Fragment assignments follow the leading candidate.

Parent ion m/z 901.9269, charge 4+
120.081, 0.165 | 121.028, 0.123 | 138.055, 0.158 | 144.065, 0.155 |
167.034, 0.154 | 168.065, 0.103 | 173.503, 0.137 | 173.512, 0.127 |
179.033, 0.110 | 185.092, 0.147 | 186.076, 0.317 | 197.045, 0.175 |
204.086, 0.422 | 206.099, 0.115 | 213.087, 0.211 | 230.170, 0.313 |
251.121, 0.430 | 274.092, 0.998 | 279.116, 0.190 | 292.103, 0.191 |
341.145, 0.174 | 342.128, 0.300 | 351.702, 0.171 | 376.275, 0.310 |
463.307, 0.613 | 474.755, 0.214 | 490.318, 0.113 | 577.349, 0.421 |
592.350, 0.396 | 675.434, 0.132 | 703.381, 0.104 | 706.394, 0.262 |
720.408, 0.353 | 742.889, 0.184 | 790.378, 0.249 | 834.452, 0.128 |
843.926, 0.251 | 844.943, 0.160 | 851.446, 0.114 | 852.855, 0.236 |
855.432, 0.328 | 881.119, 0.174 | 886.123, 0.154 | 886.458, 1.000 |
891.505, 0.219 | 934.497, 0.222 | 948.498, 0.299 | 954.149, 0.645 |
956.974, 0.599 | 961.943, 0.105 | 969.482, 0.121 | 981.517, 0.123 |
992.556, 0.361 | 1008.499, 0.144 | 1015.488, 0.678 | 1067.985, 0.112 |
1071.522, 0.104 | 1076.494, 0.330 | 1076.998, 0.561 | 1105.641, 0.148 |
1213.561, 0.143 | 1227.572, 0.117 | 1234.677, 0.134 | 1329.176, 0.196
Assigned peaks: -
What it could be: unknown
Precursor neutral mass: 3603.678 Da

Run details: Taxon: Homo sapiens. Enzyme used for proteolysis: trypsin. The spectra come from LTQ Orbitrap, and fragmentation was by HCD.